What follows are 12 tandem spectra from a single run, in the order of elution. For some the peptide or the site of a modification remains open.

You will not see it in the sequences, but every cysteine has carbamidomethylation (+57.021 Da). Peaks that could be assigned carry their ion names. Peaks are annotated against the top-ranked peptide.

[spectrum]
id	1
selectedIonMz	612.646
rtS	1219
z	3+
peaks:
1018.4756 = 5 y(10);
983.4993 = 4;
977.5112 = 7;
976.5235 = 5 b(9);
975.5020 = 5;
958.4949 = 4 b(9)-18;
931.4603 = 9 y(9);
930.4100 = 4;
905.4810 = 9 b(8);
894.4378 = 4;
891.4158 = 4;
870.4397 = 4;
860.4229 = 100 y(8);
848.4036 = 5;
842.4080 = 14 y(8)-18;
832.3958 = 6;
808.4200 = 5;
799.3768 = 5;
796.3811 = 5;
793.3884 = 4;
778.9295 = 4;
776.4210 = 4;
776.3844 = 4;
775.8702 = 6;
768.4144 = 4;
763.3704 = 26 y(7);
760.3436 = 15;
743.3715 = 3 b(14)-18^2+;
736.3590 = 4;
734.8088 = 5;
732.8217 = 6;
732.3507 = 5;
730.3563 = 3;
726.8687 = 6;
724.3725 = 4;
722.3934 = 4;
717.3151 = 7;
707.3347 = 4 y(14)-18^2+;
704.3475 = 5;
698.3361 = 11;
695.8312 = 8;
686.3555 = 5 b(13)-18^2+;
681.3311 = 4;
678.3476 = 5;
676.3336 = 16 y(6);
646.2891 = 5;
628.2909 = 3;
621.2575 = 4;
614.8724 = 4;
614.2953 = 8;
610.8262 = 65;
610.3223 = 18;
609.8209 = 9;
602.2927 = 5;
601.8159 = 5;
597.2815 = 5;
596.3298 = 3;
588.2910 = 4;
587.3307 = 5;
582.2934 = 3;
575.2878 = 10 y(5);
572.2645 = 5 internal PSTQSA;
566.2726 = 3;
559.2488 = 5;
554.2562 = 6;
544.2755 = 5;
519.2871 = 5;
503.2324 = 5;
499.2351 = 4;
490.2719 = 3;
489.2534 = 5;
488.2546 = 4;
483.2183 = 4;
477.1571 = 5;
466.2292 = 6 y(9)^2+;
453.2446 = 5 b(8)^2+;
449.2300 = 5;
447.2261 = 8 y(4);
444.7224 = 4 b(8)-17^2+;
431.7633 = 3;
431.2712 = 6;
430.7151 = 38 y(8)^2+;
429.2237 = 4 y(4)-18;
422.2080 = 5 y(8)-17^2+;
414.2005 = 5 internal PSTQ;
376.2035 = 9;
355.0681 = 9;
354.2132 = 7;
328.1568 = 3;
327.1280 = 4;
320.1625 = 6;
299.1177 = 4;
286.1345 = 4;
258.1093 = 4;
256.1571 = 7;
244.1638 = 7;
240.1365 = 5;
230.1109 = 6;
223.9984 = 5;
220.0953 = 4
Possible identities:
1) LKYPSTQSAPSTQNSAR [0.90]
Modifications: none | Theoretical neutral mass: 1834.9173 Da | Matched intensity: 38% | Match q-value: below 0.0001

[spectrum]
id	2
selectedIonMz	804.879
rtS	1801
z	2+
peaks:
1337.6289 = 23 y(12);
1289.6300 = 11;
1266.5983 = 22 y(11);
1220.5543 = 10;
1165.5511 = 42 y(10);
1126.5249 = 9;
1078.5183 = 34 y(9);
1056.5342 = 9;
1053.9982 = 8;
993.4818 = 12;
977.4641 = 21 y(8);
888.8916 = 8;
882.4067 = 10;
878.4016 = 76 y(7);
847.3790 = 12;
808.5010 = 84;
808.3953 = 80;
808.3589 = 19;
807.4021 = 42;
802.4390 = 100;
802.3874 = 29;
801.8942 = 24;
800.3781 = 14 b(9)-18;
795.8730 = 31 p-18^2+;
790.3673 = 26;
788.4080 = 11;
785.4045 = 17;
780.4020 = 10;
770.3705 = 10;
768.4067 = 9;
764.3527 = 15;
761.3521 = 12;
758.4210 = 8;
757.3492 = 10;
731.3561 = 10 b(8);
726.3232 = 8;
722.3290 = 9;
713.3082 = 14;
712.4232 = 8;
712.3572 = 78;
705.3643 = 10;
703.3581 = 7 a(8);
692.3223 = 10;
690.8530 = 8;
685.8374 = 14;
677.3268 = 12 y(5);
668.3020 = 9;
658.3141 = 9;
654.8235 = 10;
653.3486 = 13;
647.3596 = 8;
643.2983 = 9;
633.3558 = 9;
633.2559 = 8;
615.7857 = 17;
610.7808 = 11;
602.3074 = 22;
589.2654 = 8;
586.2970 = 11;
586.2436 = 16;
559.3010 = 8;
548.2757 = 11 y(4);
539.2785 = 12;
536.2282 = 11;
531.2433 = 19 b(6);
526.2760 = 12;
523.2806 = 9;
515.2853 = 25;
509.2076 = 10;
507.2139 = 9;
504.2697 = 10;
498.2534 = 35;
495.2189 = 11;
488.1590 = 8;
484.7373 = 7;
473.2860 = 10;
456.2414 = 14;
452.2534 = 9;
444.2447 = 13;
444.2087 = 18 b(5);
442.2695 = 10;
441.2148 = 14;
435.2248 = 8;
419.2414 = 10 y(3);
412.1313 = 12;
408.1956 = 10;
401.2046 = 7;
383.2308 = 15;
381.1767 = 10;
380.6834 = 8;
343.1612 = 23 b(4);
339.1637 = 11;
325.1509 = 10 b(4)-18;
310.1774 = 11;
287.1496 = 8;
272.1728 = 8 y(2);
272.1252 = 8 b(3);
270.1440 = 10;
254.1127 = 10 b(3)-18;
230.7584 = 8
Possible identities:
1) SPSATSTVSNEEFPR [0.99]
Modifications: none | Theoretical neutral mass: 1607.7427 Da | Matched intensity: 24% | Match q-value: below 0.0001

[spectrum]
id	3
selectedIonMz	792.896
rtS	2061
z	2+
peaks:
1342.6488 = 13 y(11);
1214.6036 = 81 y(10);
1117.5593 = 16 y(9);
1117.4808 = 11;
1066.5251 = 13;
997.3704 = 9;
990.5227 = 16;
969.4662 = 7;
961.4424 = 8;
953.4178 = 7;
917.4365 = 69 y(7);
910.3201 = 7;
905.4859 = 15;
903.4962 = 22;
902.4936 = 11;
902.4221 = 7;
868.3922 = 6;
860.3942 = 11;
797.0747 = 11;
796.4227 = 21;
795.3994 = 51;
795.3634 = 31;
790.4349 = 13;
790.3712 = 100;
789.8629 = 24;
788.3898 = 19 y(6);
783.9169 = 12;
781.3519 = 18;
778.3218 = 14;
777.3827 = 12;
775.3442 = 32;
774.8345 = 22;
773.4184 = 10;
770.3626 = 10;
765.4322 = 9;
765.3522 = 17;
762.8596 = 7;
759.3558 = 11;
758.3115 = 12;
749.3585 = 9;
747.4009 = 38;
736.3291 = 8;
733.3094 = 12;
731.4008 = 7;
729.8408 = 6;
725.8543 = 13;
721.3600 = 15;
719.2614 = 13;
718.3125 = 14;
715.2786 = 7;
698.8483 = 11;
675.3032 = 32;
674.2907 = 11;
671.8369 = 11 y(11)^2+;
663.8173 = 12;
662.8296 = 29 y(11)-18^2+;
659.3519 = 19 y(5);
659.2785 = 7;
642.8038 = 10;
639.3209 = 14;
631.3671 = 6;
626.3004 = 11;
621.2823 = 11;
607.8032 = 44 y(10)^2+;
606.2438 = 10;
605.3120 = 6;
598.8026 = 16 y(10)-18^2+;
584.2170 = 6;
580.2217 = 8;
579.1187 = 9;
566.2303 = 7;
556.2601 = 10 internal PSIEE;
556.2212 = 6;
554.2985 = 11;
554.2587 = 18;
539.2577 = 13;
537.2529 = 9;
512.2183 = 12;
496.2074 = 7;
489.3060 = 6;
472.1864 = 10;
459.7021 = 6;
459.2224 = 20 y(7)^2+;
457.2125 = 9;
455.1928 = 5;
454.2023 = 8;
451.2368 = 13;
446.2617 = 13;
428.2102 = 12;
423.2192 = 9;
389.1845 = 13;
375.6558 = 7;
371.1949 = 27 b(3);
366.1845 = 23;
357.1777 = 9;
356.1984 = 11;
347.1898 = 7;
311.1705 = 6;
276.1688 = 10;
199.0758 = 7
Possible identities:
1) LEQPSIEENQELR [0.99]
Modifications: none | Theoretical neutral mass: 1583.7791 Da | Matched intensity: 24% | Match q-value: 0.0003

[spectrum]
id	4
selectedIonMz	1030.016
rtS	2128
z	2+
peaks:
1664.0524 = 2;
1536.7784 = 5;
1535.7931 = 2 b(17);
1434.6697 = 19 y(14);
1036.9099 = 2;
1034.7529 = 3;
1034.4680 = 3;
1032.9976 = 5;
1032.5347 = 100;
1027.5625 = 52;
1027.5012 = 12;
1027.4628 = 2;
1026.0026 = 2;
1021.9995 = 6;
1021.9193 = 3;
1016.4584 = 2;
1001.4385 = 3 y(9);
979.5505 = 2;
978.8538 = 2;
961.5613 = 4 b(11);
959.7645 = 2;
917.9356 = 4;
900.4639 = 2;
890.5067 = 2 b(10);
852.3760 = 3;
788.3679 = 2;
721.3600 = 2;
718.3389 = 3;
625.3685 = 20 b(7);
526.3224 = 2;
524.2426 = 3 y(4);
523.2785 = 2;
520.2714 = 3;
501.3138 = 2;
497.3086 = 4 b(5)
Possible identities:
1) KPTGLGAPPAAPASGFDGYER [0.90]
Modifications: none | Theoretical neutral mass: 2058.0171 Da | Matched intensity: 20% | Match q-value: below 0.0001

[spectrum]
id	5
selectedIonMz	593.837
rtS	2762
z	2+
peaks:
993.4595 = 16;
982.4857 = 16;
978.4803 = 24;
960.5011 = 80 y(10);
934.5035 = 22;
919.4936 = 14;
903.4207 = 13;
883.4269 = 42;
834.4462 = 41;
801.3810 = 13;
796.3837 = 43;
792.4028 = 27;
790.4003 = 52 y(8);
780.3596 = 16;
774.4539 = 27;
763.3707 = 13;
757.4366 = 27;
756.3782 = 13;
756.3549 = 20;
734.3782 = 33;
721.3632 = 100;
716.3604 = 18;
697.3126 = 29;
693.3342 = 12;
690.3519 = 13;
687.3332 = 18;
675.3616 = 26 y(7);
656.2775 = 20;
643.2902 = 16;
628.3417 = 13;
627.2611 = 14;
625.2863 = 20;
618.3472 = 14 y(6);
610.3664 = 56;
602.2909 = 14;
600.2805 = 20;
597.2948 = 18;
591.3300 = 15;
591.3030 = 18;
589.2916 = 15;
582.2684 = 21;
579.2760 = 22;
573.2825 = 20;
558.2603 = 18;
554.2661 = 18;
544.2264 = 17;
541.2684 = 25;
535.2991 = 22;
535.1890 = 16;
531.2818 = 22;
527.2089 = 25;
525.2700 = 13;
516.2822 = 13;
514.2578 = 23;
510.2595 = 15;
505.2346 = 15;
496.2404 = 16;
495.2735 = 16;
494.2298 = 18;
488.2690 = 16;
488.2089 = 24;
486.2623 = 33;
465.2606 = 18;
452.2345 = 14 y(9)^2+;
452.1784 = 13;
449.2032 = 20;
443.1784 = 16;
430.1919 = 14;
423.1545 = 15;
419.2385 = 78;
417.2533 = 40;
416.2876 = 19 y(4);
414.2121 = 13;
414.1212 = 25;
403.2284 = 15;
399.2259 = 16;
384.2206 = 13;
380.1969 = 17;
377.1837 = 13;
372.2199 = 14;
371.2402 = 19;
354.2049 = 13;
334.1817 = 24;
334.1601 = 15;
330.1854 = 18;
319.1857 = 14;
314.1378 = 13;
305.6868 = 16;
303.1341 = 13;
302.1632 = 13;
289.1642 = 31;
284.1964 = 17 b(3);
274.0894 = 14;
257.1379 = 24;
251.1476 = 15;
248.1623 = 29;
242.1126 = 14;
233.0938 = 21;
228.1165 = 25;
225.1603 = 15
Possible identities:
1) LIGIDGSDGIVK [0.90]
Modifications: none | Theoretical neutral mass: 1185.6605 Da | Matched intensity: 10% | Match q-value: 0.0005

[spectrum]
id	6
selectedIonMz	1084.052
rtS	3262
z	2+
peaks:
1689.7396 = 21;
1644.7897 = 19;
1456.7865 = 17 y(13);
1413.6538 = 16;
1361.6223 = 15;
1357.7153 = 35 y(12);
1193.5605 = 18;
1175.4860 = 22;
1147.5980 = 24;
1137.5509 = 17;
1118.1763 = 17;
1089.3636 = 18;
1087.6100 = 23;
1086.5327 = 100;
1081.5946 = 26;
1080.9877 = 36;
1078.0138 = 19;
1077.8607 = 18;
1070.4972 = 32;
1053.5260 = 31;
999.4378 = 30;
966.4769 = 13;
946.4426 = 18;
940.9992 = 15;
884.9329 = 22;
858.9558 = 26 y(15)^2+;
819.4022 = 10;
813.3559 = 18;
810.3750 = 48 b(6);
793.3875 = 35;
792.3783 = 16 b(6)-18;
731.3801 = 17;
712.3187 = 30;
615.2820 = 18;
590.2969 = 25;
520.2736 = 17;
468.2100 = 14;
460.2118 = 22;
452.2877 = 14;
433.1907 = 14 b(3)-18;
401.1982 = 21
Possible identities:
1) WTYPYVPDINFSGNRPLK [0.60]

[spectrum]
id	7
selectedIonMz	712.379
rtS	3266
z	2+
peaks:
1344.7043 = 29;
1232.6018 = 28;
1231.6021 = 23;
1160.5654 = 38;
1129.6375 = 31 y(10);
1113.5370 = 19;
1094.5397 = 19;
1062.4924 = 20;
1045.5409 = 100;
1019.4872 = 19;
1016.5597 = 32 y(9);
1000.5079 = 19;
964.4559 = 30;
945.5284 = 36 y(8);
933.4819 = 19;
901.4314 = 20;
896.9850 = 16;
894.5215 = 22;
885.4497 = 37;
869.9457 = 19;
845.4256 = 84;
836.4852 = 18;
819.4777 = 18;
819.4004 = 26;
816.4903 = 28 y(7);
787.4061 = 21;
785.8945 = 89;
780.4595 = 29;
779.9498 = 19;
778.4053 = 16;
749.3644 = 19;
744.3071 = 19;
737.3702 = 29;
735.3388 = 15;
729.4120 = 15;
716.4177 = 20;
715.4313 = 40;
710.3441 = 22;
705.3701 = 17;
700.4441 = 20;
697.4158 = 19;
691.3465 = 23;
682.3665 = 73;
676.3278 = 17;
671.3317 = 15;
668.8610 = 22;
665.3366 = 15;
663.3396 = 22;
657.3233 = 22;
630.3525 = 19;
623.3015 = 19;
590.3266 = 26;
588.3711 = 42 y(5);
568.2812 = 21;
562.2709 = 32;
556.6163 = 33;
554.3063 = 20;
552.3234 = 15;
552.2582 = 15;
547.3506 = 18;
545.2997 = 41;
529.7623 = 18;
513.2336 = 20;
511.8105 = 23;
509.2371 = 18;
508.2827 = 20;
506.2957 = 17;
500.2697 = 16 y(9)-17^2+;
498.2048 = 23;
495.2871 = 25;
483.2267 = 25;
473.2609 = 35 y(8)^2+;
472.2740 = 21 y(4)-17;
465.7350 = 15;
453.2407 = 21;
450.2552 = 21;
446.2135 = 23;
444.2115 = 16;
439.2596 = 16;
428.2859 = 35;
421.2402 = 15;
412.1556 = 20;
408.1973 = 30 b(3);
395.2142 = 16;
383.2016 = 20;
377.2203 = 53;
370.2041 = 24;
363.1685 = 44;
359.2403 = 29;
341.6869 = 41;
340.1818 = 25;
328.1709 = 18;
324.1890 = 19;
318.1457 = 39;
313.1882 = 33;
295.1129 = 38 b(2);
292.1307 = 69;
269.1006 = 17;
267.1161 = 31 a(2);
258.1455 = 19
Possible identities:
1) MYLAEDIVQITK [0.90]
Modifications: none | Theoretical neutral mass: 1422.7429 Da | Matched intensity: 13% | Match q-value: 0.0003

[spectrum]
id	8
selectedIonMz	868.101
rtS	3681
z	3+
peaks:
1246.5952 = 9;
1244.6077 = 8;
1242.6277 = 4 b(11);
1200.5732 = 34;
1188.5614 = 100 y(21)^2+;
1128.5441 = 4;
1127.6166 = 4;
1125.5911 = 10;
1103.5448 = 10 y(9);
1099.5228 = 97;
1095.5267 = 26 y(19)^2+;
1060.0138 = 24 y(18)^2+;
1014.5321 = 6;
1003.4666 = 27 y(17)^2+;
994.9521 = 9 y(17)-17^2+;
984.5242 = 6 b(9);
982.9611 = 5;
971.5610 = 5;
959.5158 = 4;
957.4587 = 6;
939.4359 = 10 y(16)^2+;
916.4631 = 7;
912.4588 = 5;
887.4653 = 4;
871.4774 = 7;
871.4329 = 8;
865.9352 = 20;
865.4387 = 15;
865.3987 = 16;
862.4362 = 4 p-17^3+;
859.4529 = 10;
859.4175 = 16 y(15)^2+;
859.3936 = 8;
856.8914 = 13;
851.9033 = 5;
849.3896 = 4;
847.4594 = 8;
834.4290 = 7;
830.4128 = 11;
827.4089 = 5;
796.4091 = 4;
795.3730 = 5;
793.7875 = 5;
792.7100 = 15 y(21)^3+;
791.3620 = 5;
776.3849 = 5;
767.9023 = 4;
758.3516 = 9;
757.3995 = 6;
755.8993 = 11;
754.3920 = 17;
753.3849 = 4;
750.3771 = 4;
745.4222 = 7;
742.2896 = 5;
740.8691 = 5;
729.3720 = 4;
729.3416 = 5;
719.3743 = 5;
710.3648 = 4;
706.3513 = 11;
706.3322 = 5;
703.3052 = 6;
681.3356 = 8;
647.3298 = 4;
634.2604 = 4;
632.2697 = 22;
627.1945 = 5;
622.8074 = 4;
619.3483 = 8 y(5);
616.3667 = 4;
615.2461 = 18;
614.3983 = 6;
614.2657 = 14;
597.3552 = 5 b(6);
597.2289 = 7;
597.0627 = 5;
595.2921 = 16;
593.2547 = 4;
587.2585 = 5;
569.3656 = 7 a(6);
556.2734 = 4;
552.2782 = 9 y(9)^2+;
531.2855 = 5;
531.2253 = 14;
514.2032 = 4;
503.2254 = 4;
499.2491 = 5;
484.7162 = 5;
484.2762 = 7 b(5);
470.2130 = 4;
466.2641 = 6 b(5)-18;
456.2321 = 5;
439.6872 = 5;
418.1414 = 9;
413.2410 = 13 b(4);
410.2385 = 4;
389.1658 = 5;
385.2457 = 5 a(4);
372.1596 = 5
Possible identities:
1) LLGEALQCVEELGSPSYHPEFVK [0.90]
Modifications: only the fixed ones | Theoretical neutral mass: 2601.2785 Da | Matched intensity: 31% | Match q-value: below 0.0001

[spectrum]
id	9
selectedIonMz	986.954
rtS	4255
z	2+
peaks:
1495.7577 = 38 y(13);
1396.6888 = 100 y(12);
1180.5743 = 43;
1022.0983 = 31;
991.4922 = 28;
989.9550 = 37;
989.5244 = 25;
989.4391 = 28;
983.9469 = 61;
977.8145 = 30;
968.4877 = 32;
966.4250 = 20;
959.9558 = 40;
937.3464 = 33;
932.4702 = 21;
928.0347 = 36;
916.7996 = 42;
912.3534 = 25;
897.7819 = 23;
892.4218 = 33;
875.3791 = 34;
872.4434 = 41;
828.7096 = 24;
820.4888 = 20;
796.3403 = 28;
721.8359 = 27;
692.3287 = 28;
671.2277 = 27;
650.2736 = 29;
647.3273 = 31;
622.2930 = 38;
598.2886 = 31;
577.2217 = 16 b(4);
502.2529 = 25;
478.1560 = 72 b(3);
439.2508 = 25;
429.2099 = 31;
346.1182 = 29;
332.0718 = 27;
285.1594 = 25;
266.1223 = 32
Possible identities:
1) WCMVAFPDDYMTLVPK [0.60]

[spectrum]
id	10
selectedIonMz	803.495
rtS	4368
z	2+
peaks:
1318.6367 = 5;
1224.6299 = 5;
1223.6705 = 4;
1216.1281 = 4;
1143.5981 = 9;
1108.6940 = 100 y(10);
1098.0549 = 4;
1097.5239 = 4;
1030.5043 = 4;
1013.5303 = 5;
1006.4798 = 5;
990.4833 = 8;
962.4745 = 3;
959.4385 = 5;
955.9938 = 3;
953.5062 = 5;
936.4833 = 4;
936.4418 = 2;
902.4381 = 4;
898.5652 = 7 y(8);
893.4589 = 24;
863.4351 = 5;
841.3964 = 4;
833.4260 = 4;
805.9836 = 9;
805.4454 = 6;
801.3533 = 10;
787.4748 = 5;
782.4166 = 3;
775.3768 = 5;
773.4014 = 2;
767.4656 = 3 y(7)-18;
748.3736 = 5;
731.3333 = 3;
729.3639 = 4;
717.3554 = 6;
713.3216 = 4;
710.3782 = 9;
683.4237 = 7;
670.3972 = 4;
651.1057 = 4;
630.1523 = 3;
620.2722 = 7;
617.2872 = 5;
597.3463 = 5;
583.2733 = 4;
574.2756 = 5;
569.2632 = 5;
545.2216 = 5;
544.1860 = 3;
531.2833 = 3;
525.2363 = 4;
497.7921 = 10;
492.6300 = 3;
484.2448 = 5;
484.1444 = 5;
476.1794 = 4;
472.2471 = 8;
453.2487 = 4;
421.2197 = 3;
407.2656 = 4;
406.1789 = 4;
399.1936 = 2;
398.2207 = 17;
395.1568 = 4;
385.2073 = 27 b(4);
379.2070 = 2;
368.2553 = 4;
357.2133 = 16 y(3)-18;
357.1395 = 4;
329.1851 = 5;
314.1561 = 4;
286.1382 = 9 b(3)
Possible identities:
1) AVDVIPLLTPIVLDK [0.90]
Modifications: none | Theoretical neutral mass: 1604.9753 Da | Matched intensity: 32% | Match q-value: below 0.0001

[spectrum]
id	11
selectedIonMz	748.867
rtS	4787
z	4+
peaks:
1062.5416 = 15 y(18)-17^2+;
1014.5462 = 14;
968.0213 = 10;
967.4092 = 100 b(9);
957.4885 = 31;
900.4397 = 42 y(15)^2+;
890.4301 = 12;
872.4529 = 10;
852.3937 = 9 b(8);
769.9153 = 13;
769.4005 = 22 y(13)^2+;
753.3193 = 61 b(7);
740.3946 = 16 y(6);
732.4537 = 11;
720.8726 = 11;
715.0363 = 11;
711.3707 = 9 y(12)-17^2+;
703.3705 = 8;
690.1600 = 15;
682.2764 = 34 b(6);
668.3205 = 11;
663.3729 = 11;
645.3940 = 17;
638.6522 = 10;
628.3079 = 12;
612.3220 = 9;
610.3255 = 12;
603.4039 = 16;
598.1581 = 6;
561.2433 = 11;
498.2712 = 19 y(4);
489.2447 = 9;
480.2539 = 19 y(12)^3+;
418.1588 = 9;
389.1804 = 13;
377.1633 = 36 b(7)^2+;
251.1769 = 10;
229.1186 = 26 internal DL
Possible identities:
1) HNAETEAVDLLM[+15.9949]DVEDLDLLLEHVDK [0.90]
Modifications: oxidation on M12 | Theoretical neutral mass: 2991.4383 Da | Matched intensity: 58% | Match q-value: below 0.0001

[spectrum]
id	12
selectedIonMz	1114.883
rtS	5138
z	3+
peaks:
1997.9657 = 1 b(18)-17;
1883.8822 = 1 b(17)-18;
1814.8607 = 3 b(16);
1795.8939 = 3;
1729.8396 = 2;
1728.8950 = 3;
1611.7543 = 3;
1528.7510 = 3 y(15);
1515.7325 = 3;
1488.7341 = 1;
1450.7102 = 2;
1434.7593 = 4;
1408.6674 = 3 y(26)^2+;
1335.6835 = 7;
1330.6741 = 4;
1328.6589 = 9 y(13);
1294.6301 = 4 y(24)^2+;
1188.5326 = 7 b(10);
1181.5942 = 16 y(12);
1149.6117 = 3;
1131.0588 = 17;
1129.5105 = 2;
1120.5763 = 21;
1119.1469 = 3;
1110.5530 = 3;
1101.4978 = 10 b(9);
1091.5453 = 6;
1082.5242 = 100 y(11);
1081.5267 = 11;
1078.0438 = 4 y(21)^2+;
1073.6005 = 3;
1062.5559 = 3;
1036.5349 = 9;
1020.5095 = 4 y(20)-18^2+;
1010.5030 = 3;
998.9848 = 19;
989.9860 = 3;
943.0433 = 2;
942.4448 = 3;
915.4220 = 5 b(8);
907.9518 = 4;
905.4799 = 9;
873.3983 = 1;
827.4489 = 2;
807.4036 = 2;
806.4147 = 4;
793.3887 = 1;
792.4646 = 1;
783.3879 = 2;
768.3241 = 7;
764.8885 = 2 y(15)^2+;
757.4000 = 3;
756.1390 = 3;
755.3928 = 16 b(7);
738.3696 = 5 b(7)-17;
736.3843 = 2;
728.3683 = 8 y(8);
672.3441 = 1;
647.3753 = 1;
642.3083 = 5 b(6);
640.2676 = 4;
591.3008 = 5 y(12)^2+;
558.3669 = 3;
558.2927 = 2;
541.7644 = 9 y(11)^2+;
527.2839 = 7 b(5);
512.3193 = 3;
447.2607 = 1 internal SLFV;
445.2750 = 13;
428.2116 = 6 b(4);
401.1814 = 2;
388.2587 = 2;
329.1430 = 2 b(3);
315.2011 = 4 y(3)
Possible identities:
1) VDNVVDICWSPTDSILSLFVPEQGGGNQPAK [0.90]
Modifications: only the fixed ones | Theoretical neutral mass: 3341.6238 Da | Matched intensity: 52% | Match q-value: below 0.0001

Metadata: Sample origin: Arabidopsis thaliana. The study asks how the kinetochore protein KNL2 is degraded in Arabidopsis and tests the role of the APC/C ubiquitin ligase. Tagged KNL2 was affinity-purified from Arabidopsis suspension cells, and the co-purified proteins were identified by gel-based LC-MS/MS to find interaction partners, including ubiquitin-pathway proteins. The sample: extract: IgG bead affinity purification, in-gel tryptic digest. The proteins underwent trypsin digestion. The instrument in this experiment was maXis.